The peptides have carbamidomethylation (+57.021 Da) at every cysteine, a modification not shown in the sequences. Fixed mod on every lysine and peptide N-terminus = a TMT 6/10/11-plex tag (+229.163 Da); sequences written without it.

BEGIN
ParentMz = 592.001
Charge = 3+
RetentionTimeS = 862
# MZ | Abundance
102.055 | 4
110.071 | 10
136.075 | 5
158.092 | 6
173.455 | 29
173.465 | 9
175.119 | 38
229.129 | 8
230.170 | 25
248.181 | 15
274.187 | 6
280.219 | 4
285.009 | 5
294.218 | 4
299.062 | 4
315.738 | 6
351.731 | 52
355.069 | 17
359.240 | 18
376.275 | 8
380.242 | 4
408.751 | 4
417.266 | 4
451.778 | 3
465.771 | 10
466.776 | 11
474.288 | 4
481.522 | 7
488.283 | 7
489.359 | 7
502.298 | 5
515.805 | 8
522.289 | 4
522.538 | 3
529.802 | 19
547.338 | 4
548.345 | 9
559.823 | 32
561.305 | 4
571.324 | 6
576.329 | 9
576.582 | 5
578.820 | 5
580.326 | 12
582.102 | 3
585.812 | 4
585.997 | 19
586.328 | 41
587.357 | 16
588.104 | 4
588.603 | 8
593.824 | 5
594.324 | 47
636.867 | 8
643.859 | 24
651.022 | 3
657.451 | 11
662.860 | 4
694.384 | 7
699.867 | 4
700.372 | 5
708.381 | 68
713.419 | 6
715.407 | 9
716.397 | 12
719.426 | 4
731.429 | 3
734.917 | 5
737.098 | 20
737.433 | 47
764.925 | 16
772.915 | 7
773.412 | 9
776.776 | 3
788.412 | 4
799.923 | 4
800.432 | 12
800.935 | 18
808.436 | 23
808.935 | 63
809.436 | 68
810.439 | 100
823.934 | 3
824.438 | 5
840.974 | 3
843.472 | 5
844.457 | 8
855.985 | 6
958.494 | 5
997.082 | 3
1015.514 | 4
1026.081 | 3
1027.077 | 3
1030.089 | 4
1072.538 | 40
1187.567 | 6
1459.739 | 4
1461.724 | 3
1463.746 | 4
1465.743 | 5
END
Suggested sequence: KDGGNQEVEIAR, probability 99%
PTMs: only the fixed ones | Molecular formula: C69[13C]8H130N20[15N]2O25 | Calculated monoisotopic mass: 1772.9787 Da | Share of listed intensity explained: 40% | Cleavages seen: 11 of 11 | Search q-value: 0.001 | Organism: Homo sapiens | Peptide ends: one end was not made by the enzyme | Order not fixed by the main ion series: none
Assigned peaks: 708.381 (b9++), 351.731 (b2++), 594.324 (b7++), 586.328 (precursor-NH3+++), 1072.538 (y10), 175.119 (y1), 230.170 (whole tag), 643.859 (b8++), 585.997 (precursor-H2O+++), 529.802 (b6++), 359.240 (y3), 764.925 (b10++), 587.357 (y5), 716.397 (y6), 465.771 (b5++), 844.457 (y7), 229.129 (y2-NH3), 488.283 (y4), 158.092 (y1-NH3), 1187.567 (y11), 958.494 (y8), 700.372 (b9-NH3++ isotope), 585.812 (b7-NH3++), 408.751 (b4++), 294.218 (b1++), 380.242 (b3++), 1015.514 (y9), 102.055 (immonium E), 699.867 (b9-NH3++)

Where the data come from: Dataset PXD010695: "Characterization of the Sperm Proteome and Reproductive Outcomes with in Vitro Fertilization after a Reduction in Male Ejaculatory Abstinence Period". The sample material stems from Homo sapiens. Experimental condition: material: sperm from semen; clinical group: normal. For digestion, trypsin was used. Tandem mass spectra were obtained on Orbitrap Fusion by means of HCD fragmentation.